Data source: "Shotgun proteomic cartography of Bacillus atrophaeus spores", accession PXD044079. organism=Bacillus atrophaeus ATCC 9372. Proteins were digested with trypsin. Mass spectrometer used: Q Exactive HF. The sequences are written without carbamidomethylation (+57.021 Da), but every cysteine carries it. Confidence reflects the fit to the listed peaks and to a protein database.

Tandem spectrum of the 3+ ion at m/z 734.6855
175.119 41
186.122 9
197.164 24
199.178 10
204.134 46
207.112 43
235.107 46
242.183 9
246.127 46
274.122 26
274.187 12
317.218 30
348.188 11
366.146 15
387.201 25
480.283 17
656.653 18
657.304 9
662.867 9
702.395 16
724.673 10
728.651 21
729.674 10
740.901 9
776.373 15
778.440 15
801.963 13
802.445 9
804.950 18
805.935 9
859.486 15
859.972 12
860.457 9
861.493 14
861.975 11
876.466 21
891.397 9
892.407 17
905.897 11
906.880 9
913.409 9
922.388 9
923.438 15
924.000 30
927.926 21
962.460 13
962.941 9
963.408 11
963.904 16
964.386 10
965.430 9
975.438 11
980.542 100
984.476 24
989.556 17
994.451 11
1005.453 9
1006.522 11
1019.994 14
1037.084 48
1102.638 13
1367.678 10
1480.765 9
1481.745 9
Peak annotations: none
Shortlist: none found
Precursor neutral mass: 2201.035 Da